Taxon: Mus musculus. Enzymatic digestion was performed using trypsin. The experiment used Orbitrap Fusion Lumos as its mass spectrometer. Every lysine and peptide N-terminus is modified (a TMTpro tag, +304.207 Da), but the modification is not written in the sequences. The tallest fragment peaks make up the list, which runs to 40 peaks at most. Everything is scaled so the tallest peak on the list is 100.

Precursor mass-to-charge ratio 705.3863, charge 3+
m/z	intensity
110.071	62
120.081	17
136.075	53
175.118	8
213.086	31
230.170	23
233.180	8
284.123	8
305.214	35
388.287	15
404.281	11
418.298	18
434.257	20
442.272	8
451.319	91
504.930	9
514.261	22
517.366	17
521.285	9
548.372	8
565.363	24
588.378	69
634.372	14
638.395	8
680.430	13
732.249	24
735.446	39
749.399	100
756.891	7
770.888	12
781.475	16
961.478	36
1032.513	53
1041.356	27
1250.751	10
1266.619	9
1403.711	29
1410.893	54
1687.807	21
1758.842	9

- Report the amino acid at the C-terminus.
  K (lysine).

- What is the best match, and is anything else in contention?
  ESLDPDAYALFHK
Certainty: 0.99

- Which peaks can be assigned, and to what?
  110.07 is Imm-H, 120.08 is Imm-F, 136.08 is Imm-Y, 213.09 is DP internal, 284.12 is PDA internal, 305.21 is tag ion, 434.26 is b1, 451.32 is y1, 521.29 is b2, 588.38 is y2, 634.37 is b3, 735.45 is y3, 749.40 is b4, 961.48 is b6, 1032.51 is b7, 1266.62 is b9

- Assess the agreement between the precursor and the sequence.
  m/z (calc) = 705.3853; error = +1.4 ppm.

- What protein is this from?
  E3 ubiquitin-protein ligase RNF31 (Rnf31, Q924T7), residues 765 to 777; it is shared, with other genes numbering 1.

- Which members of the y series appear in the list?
  y1, y2 and y3.

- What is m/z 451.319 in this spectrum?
  The identity of the m/z 451.319 peak is y1: the last residue (K), charge 1+.